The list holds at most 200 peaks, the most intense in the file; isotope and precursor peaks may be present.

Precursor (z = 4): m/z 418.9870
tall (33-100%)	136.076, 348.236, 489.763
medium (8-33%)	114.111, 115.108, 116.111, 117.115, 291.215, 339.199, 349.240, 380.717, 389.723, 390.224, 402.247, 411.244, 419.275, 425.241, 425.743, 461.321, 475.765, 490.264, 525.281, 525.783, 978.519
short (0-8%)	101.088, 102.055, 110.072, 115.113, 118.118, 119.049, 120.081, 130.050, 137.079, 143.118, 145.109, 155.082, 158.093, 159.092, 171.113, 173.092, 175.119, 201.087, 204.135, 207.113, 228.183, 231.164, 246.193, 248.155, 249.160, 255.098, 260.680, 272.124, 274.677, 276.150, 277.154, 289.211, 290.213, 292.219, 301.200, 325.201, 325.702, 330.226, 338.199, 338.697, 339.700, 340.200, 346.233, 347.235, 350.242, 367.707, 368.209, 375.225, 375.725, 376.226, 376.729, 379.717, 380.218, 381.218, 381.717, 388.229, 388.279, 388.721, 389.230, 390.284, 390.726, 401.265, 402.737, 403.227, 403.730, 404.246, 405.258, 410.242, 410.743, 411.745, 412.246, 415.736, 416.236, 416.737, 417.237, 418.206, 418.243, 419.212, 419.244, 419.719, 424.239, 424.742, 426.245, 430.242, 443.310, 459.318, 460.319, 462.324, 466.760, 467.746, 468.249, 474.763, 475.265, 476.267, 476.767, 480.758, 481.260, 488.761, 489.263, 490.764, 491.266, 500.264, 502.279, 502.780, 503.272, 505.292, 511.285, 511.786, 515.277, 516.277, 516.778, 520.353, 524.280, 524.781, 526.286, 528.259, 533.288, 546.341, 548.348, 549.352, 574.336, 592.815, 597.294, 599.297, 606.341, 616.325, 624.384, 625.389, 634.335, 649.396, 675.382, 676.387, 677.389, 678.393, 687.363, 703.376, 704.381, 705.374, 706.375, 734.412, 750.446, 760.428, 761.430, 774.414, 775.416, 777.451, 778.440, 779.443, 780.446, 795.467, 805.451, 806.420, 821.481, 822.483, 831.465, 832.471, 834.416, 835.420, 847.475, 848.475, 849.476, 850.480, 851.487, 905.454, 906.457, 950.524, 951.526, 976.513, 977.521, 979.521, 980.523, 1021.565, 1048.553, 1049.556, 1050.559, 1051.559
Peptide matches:
- [iTRAQ4plex]-MK[iTRAQ4plex]ETAEAYLGK[iTRAQ4plex]	firm
Theoretical neutral mass: 1671.9231 Da; Bonds covered: 10 of 10; Source protein: Endoplasmic reticulum chaperone BiP (Hspa5, P20029); Location: 154-164; Species: Mus musculus; Neutral mass: 1671.919 Da; Residues the ladder does not order: none
Identified fragments:
imm E 102.055
tag reporter 114.111
tag reporter 115.108
tag reporter 115.113
tag reporter 116.111
tag reporter 117.115
tag reporter iso1 118.118
imm Y 136.076
imm Y iso1 137.079
internal LG-CO 143.118
cleaved tag 145.109
internal TA-H2O 155.082
internal LG 171.113
internal TA 173.092
internal AE 201.087
y3^2 231.164
a1 248.155
internal YL-CO 249.160
internal AEA 272.124
b2^2 274.677
b1 276.150
internal YL 277.154
y1 291.215
y1 iso1 292.219
y2-H2O 330.226
b3^2 339.199
b3^2 iso1 339.700
b3^2 iso2 340.200
y2 348.236
y2 iso1 349.240
y2 iso2 350.242
b4-H2O^2 380.717
b4-H2O^2 iso1 381.218
b4-H2O^2 iso2 381.717
b4^2 389.723
b4^2 iso1 390.224
b4^2 iso2 390.726
internal K[iTRAQ4plex]E 402.247
b5-H2O^2 416.236
b5-H2O^2 iso1 416.737
b5-H2O^2 iso2 417.237
b5^2 425.241
b5^2 iso1 425.743
b5^2 iso2 426.245
y3-H2O 443.310
y3 461.321
y3 iso1 462.324
b6-H2O^2 480.758
b6-H2O^2 iso1 481.260
b6^2 489.763
b6^2 iso1 490.264
b6^2 iso2 490.764
b6^2 iso3 491.266
b7-H2O^2 516.277
b7-H2O^2 iso1 516.778
a2 520.353
b7^2 525.281
b7^2 iso1 525.783
b7^2 iso2 526.286
b2 548.348
b2 iso1 549.352
internal K[iTRAQ4plex]ETA 574.336
y4 624.384
y4 iso1 625.389
a3 649.396
b3 677.389
b3 iso1 678.393
a4 750.446
b4-H2O 760.428
b4-H2O iso1 761.430
b4 778.440
b4 iso1 779.443
b4 iso2 780.446
a5 821.481
a5 iso1 822.483
b5-H2O 831.465
b5-H2O iso1 832.471
b5 849.476
b5 iso1 850.480
b5 iso2 851.487
a6 950.524
a6 iso1 951.526
b6 978.519
b6 iso1 979.521
b6 iso2 980.523
a7 1021.565
b7 1049.556
b7 iso1 1050.559
b7 iso2 1051.559

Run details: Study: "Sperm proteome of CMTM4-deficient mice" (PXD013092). The sample analysed here came from Mus musculus. The proteins were cleaved with trypsin. Note that the instrument was Q Exactive.